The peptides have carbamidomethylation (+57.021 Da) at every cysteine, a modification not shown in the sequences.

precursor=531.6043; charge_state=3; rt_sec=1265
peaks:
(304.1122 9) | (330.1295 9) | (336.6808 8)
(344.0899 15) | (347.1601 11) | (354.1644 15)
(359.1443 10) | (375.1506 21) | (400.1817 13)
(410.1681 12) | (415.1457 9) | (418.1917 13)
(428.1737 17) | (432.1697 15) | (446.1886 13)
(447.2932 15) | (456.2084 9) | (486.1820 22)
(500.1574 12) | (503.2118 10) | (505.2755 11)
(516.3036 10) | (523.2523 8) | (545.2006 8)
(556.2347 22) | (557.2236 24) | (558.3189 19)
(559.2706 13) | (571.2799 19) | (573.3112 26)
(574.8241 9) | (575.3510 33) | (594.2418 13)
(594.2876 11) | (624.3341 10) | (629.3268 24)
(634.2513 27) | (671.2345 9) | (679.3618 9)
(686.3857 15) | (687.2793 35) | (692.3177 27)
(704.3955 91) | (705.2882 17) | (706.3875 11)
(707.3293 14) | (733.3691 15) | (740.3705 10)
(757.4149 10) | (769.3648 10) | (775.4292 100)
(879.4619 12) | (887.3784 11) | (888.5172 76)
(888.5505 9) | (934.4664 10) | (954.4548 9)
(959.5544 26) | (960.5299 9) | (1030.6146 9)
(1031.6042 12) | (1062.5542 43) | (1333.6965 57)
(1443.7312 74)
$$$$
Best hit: MQSTDAALAEQATKK (confidence 99%)
Mods: none
Chemical formula: C65H113N19O25S
Calculated monoisotopic mass: 1591.7876 Da
Error: +2.2 ppm
Matched intensity: 47%
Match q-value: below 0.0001
Protein's organism: Caulobacter vibrioides
Order not fixed by the main ion series: M1-Q2, S3-T4, D5-A6, A12-K15
Peak identities:
304.1122 internal-STD
375.1506 internal-STDA
400.1817 internal-AEQA
432.1697 internal-QSTD
447.2932 y4
545.2006 b5-H2O
573.3112 y11++
575.3510 y5
634.2513 b6
686.3857 y6-H2O
687.2793 b7-H2O
704.3955 y6
705.2882 b7
757.4149 y7-H2O
775.4292 y7
888.5172 y8
959.5544 y9
1333.6965 y13

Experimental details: The sample was obtained from Caulobacter vibrioides NA1000. Recorded for this sample: strain: NA1000; material: whole cells. The peptides come from proteins digested with trypsin. Instrument used: timsTOF Pro.